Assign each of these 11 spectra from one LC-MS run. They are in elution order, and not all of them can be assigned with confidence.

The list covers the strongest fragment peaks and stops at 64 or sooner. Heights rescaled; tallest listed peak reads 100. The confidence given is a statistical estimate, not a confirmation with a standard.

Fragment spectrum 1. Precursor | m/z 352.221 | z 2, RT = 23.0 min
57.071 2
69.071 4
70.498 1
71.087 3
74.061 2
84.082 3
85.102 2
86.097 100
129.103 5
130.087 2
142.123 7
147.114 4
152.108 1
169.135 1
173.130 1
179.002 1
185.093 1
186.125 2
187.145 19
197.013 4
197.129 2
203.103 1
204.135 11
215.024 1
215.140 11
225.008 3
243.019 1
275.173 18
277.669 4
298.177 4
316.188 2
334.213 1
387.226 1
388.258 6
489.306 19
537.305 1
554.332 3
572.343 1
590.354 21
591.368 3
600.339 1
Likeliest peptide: ITTLAGK
Estimated probability: 95%
Share of listed intensity explained: 84%
Measured neutral mass: 702.427 Da
Annotation: imm(L/I) (86.10); y6+ (590.35); y5+ (489.31); a2+ (187.15); y3+ (275.17); y2+ (204.14); b2+ (215.14); y4+ (388.26); y1-H2O+ (129.10); b3-H2O+ (298.18); y1+ (147.11); imm(K-NH3) (84.08); imm(T) (74.06); y2-H2O+ (186.13); b2-H2O+ (197.13); b3+ (316.19); y1-NH3+ (130.09); internal-TT (203.10); y6-H2O+ (572.34); internal-TTLA (387.23); internal-TT-H2O (185.09)

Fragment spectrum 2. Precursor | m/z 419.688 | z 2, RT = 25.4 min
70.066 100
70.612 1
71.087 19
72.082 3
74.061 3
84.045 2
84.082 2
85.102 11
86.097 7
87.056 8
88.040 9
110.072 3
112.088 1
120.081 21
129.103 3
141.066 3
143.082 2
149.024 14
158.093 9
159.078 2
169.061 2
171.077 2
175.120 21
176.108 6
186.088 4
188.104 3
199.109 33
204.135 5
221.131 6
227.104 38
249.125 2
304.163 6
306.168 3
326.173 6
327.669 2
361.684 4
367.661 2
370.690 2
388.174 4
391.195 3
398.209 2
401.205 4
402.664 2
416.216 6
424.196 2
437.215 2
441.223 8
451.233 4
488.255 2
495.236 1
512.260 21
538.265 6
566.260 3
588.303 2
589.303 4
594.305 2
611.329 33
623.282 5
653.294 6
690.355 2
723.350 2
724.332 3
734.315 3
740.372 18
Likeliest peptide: NADFSER
Estimated probability: 90%
Share of listed intensity explained: 19%
Measured neutral mass: 837.361 Da
Annotation: imm(F) (120.08); y1+ (175.12); a2+ (158.09); imm(D) (88.04); a1+ (87.06); y5+ (653.29); y2+ (304.16); y4+ (538.27); b2+ (186.09); y3+ (391.20); y6+ (724.33); imm(E-H2O) (84.05); b2-NH3+ (169.06); imm(R-NH3) (112.09)

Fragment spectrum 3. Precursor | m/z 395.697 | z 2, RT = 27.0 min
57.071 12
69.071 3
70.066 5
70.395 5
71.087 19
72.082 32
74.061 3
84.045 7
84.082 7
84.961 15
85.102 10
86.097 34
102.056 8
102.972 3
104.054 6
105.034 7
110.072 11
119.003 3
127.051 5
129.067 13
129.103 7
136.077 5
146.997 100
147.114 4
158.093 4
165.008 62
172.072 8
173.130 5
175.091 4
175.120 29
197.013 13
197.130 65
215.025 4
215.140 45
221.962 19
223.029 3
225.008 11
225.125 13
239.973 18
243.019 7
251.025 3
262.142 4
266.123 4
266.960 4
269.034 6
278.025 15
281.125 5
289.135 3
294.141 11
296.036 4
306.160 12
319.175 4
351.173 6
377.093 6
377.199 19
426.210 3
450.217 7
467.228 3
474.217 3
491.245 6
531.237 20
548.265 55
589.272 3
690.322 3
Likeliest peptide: EIGNAMR
Estimated probability: 95%
Share of listed intensity explained: 32%
Measured neutral mass: 789.379 Da
Annotation: y5+ (548.27); a2+ (215.14); imm(L/I) (86.10); y1+ (175.12); y5-NH3+ (531.24); y3+ (377.20); b2-H2O+ (225.13); y2+ (306.16); a1+ (102.06); imm(E-H2O) (84.05); y4+ (491.25); imm(M) (104.05); y1-NH3+ (158.09); y5-NH3++ (266.12); y4-NH3+ (474.22); y2-NH3+ (289.14); b5-H2O+ (467.23)

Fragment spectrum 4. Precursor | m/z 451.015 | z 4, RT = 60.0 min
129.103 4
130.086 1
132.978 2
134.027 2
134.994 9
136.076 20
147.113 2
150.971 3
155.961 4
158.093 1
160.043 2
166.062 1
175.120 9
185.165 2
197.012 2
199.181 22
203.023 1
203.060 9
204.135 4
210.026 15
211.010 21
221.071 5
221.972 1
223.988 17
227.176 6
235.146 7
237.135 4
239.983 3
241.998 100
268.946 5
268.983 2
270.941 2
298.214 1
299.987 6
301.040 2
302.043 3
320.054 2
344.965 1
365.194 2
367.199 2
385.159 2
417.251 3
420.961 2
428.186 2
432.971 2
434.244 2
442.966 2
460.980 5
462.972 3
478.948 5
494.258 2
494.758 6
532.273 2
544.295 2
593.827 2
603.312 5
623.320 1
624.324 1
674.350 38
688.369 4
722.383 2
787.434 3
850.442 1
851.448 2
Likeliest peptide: not identified
Measured neutral mass: 1800.031 Da

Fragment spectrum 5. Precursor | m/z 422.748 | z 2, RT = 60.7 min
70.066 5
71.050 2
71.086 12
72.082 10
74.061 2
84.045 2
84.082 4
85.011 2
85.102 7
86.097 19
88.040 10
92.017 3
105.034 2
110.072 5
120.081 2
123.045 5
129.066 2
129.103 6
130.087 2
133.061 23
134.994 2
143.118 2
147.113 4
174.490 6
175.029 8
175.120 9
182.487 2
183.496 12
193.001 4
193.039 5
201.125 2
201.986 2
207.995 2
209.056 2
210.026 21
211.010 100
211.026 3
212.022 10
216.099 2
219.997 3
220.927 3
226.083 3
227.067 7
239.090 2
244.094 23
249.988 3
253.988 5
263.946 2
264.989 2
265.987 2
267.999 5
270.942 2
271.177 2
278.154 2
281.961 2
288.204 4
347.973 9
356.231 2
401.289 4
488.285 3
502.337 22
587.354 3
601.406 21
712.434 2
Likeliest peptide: DQVTLLR
Estimated probability: 85%
Could also be: something unlisted (15%)
Share of listed intensity explained: 31%
Measured neutral mass: 843.481 Da
Annotation: b2+ (244.09); y4+ (502.34); y5+ (601.41); imm(L/I) (86.10); a1+ (88.04); imm(V) (72.08); y1+ (175.12); b2-NH3+ (227.07); y3+ (401.29); y2+ (288.20); b2-H2O+ (226.08); imm(Q-NH3) (84.05); y6-H2O++ (356.23); a2+ (216.10); y2-NH3+ (271.18); y6-NH3+ (712.43); imm(T) (74.06)

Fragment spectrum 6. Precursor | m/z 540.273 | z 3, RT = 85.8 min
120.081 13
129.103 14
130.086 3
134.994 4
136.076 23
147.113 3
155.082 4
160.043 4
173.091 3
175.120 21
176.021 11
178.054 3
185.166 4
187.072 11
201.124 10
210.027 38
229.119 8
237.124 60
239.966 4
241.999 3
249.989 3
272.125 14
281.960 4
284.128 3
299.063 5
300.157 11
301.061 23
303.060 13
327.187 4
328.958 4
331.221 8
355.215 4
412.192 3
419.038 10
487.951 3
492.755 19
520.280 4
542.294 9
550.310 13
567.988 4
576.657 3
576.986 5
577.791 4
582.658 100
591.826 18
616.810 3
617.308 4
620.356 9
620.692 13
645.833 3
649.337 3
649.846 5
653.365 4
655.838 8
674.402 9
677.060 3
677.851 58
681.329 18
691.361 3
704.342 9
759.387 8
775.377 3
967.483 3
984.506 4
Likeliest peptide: TYGDVVPSPWADRR
Estimated probability: 95%
Share of listed intensity explained: 35%
Measured neutral mass: 1617.797 Da
Annotation: a2+ (237.12); y12++ (677.85); imm(Y) (136.08); y1+ (175.12); y8++ (492.76); y10++ (591.83); internal-GDV (272.13); y9++ (542.29); y13++ (759.39); y2+ (331.22); y8+ (984.51); y11++ (649.34); y8-NH3+ (967.48)

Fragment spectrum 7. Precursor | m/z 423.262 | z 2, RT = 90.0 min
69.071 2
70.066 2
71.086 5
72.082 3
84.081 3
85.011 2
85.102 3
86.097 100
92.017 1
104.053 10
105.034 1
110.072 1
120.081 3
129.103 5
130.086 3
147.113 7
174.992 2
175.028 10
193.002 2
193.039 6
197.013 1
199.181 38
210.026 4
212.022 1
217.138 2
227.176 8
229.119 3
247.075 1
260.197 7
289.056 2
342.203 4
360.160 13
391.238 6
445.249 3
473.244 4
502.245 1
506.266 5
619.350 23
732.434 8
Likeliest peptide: IILDMIK
Estimated probability: 90%
Share of listed intensity explained: 81%
Measured neutral mass: 844.509 Da
Annotation: imm(L/I) (86.10); a2+ (199.18); y5+ (619.35); internal-LDM (360.16); imm(M) (104.05); y6+ (732.43); b2+ (227.18); y1+ (147.11); y2+ (260.20); y3+ (391.24); y4+ (506.27); y1-H2O+ (129.10); internal-ILDM (473.24); internal-ILD (342.20); imm(K-NH3) (84.08); internal-LD (229.12); y1-NH3+ (130.09); internal-DM (247.08)

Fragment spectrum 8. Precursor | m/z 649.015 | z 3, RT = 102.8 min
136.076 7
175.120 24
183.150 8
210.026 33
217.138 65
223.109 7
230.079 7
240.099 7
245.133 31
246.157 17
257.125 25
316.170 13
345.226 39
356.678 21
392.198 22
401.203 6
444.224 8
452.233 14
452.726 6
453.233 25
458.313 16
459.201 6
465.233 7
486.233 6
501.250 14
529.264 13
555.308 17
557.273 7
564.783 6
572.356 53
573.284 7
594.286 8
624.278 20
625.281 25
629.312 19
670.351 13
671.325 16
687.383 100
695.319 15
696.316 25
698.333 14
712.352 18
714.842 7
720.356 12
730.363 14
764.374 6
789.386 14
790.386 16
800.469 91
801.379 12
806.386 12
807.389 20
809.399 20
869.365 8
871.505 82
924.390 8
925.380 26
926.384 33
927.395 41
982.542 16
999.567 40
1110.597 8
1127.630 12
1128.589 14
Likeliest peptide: no reliable match
Measured neutral mass: 1944.023 Da

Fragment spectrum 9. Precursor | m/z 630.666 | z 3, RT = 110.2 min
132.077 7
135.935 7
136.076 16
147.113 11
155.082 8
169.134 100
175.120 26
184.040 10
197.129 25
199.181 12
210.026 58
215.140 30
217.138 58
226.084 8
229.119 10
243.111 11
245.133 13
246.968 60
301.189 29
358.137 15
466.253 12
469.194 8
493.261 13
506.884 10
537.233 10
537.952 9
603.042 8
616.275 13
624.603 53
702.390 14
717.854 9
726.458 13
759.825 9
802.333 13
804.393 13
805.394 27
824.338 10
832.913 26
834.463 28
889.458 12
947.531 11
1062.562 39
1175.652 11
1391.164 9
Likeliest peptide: LMNQDIIDLYDRVPGK
Estimated probability: 98%
Share of listed intensity explained: 27%
Measured neutral mass: 1888.976 Da
Annotation: a2+ (217.14); y9+ (1062.56); y3+ (301.19); y7+ (834.46); imm(Y) (136.08); internal-NQD (358.14); y12++ (702.39); b2+ (245.13); y8+ (947.53); y1+ (147.11); y10+ (1175.65)

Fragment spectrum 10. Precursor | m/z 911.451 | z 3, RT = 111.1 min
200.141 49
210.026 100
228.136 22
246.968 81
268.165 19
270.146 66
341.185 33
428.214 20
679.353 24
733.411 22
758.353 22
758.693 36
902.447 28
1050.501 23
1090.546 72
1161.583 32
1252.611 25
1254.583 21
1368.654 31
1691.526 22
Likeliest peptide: unknown
Measured neutral mass: 2731.331 Da

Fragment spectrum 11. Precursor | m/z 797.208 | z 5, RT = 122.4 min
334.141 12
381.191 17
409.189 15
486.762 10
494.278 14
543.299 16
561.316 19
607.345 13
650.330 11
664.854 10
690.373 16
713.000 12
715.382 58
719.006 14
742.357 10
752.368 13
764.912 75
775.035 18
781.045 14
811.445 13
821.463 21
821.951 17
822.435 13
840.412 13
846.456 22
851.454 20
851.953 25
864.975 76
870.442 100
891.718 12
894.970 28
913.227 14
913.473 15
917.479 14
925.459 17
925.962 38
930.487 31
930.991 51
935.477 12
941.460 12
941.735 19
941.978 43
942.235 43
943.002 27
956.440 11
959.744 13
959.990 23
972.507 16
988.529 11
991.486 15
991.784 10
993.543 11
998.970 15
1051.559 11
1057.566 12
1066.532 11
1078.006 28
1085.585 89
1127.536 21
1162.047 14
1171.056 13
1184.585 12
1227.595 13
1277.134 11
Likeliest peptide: no confident match
Measured neutral mass: 3981.004 Da

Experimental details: Enzyme used for proteolysis: trypsin. Instrument | Q Exactive.